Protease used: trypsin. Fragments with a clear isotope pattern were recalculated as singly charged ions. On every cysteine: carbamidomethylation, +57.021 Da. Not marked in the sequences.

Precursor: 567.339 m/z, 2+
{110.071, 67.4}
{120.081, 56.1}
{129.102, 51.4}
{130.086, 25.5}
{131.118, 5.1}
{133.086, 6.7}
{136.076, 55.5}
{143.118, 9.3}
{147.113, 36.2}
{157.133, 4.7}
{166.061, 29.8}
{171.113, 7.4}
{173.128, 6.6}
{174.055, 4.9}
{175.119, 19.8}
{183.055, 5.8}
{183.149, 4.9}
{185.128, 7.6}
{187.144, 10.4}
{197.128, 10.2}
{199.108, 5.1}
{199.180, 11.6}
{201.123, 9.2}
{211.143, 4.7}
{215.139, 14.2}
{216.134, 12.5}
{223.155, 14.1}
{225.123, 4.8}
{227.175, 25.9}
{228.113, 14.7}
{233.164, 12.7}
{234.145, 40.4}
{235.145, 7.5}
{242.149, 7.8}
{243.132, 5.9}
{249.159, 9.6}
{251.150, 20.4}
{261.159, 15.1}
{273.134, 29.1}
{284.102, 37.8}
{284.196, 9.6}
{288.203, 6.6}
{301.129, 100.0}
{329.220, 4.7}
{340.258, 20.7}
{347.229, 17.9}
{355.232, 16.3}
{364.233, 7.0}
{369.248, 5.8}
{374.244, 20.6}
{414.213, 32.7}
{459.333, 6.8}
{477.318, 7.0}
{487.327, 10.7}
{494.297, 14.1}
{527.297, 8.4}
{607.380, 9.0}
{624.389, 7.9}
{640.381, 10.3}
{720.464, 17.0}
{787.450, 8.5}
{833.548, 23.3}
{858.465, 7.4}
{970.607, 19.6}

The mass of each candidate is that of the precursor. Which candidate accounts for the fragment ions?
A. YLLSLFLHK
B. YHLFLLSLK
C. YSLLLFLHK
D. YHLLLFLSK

D (YHLLLFLSK).

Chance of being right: 99%
Identified fragments:
| m/z | ion |
|---|---|
| 301.129 | b_2 |
| 110.071 | immonium H |
| 120.081 | immonium F |
| 136.076 | immonium Y |
| 129.102 | y_1-18 |
| 234.145 | y_2 |
| 147.113 | y_1 |
| 414.213 | b_3 |
| 273.134 | a_2 |
| 227.175 | int(LL) |
| 130.086 | y_1-17 |
| 833.548 | y_7 |
| 340.258 | int(LLL) |
| 374.244 | int(LLF) |
| 251.150 | int(HL) |
| 970.607 | y_8 |
| 347.229 | y_3 |
| 720.464 | y_6 |
| 261.159 | int(LF) |
| 494.297 | y_4 |
| 223.155 | int(HL-28) |
| 233.164 | int(LF-28) |
| 216.134 | y_2-18 |
| 199.180 | int(LL-28) |
| 487.327 | int(LLLF) |
| 640.381 | b_5 |
| 201.123 | int(LS) |
| 607.380 | y_5 |
| 787.450 | b_6 |
| 527.297 | b_4 |
| 477.318 | int(HLLL) |
| 364.233 | int(HLL) |
| 173.128 | int(LS-28) |
| 329.220 | y_3-18 |